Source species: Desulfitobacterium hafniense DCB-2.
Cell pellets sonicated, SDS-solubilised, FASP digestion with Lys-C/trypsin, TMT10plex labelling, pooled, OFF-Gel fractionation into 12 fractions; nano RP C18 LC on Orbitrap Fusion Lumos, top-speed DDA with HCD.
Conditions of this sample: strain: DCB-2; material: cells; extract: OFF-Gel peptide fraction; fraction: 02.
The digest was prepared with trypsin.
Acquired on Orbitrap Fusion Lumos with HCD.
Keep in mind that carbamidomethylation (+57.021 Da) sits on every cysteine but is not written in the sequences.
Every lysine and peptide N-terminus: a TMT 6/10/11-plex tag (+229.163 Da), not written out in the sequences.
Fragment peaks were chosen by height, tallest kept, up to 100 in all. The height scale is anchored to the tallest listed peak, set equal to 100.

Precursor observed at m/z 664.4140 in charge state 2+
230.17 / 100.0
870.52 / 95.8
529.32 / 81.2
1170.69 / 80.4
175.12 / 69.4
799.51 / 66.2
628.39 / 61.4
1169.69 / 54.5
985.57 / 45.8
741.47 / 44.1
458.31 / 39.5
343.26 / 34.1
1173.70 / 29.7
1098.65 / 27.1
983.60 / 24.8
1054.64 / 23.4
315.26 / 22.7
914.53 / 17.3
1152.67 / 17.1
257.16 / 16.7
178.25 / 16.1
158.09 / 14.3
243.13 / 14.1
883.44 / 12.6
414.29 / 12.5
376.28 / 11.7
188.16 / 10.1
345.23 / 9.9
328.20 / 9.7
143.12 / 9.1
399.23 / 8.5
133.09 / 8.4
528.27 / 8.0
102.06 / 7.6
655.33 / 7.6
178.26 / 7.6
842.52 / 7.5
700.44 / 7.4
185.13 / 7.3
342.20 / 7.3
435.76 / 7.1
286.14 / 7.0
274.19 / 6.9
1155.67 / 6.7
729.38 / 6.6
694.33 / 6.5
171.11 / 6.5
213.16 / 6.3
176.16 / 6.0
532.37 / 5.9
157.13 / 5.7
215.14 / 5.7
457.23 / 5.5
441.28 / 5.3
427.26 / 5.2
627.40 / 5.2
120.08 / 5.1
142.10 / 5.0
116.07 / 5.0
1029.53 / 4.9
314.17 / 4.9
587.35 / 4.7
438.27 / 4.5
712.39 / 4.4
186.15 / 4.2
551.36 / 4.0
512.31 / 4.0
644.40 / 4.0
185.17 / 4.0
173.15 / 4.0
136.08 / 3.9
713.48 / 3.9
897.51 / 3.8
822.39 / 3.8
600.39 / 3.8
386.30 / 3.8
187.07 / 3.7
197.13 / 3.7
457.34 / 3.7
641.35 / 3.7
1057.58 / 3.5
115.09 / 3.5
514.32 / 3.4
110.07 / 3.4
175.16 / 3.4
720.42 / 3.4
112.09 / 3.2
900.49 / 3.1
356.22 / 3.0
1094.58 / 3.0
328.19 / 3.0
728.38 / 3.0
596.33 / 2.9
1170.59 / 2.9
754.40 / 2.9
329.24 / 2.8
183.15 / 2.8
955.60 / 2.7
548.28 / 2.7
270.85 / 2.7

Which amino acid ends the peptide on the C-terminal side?
It is arginine (R).

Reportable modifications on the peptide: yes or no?
No, there is none to report.

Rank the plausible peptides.
LADVLELAVR, 99%

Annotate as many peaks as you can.
175.12 y1, 274.19 y2, 345.23 y3, 458.31 y4, 587.35 y5, 700.44 y6, 799.51 y7, 914.53 y8, 985.57 y9, 343.26 b1, 414.29 b2, 529.32 b3, 628.39 b4, 741.47 b5, 870.52 b6, 983.60 b7, 1054.64 b8, 158.09 y1-NH3, 257.16 y2-NH3, 328.20 y3-NH3, 441.28 y4-NH3, 897.51 y8-NH3, 315.26 a1, 386.30 a2, 600.39 a4, 713.48 a5, 842.52 a6, 955.60 a7, 143.12 AV-CO internal, 157.13 LA-CO internal, 171.11 AV internal, 185.13 LA internal, 185.17 VL-CO internal, 187.07 AD internal, 213.16 VL internal, 215.14 LE-CO internal, 243.13 LE internal, 286.14 ADV internal, 314.17 ELA internal, 328.19 DVL internal, 342.20 VLE internal, 356.22 LEL internal, 399.23 ADVL internal, 427.26 LELA internal, 457.23 DVLE internal, 102.06 imm. E, 112.09 imm. R-NH3, 230.17 cleaved tag
Probably co-isolated: YFDVEPLVIGPGVK [z=3] - 376.28 y1, 532.37 y3, 655.33 b3, 754.40 b4, 883.44 b5